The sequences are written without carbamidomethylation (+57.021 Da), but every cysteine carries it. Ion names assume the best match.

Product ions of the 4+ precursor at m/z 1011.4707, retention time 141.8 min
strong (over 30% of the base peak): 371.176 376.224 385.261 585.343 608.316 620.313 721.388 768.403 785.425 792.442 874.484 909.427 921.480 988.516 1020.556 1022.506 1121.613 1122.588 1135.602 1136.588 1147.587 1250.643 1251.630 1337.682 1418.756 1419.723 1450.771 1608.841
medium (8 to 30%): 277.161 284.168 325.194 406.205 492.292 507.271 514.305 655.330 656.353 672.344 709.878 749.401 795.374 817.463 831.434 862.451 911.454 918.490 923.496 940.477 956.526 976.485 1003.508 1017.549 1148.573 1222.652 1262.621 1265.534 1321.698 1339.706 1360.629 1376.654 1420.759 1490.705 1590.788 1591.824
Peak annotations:
m/z 492.29: y4
m/z 817.46: y7 +PEV
m/z 874.48: y8 +G
m/z 988.52: y9 +N
m/z 1135.60: y10 +F
m/z 1321.70: y12 +SV
m/z 1418.76: y13 +P
m/z 709.88: y13^2
m/z 831.43: y15^2 +NE
Sequence: MFSYDNYEGSAPNLFVWNDMNEPSVFNGPEVTMLK
Match confidence: 0.60
Close rivals: other (0.40)
Observed mass: 4041.854 Da

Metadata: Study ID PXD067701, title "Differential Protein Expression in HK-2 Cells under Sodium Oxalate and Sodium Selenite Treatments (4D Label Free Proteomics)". Origin (species): Homo sapiens. The sample: strain: HK-2; material: cells; treatment: sodium oxalate. The peptides result from digestion with trypsin. The spectra come from Q Exactive, and fragmentation was by HCD.